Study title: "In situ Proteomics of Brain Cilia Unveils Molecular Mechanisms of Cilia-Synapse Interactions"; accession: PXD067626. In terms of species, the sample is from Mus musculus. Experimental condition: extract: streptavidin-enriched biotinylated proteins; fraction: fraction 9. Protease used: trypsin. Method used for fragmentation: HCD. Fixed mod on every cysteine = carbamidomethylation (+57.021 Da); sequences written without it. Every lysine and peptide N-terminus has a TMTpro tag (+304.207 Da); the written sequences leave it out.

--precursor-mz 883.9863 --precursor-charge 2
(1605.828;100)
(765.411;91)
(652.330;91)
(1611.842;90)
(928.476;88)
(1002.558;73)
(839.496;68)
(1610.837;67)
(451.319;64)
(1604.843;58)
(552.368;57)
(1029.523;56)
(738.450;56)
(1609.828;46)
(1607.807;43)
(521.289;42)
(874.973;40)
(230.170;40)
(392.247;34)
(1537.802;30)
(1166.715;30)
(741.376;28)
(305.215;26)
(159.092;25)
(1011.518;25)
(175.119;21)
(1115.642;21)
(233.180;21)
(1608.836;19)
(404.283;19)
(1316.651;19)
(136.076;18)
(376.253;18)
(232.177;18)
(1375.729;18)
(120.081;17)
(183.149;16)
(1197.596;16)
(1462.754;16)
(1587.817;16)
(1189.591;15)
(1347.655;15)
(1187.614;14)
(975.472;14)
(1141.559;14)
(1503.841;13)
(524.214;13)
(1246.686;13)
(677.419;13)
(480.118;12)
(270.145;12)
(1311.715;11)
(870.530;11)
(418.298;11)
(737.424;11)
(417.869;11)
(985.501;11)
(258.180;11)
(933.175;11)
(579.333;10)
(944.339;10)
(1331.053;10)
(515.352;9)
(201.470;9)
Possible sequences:
- SEMIYTWTK (99%)
Modified residues: only the fixed ones; Monoisotopic mass: 1765.9570 Da; Mass error: +0.6 ppm; Explained intensity: 49%; Bond coverage: 8 of 8; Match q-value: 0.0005; From protein: Gamma-aminobutyric acid receptor subunit alpha-4 (Gabra4, Q9D6F4); Species: Mus musculus; Order taken from the database: none
Assignments:
(1605.828;100) (n/a)
(765.411;91) (b4)
(652.330;91) (b3)
(1611.842;90) (n/a)
(928.476;88) (b5)
(1002.558;73) (y5)
(839.496;68) (y4)
(1610.837;67) (n/a)
(451.319;64) (y1)
(1604.843;58) (n/a)
(552.368;57) (y2)
(1029.523;56) (b6)
(738.450;56) (y3)
(1609.828;46) (n/a)
(1607.807;43) (n/a)
(521.289;42) (b2)
(874.973;40) (precursor-H2O 2+)
(230.170;40) (n/a)
(392.247;34) (b1)
(1537.802;30) (n/a)
(1166.715;30) (n/a)
(741.376;28) (n/a)
(305.215;26) (intact tag)
(159.092;25) (immonium W)
(1011.518;25) (b6-H2O)
(175.119;21) (n/a)
(1115.642;21) (y6)
(233.180;21) (n/a)
(1608.836;19) (n/a)
(404.283;19) (n/a)
(1316.651;19) (b8)
(136.076;18) (immonium Y)
(376.253;18) (n/a)
(232.177;18) (n/a)
(1375.729;18) (y8)
(120.081;17) (n/a)
(183.149;16) (n/a)
(1197.596;16) (b7-H2O)
(1462.754;16) (n/a)
(1587.817;16) (n/a)
(1189.591;15) (n/a)
(1347.655;15) (n/a)
(1187.614;14) (n/a)
(975.472;14) (n/a)
(1141.559;14) (n/a)
(1503.841;13) (n/a)
(524.214;13) (n/a)
(1246.686;13) (y7)
(677.419;13) (n/a)
(480.118;12) (n/a)
(270.145;12) (n/a)
(1311.715;11) (n/a)
(870.530;11) (n/a)
(418.298;11) (n/a)
(737.424;11) (a4)
(417.869;11) (n/a)
(985.501;11) (n/a)
(258.180;11) (n/a)
(933.175;11) (n/a)
(579.333;10) (n/a)
(944.339;10) (n/a)
(1331.053;10) (n/a)
(515.352;9) (n/a)
(201.470;9) (n/a)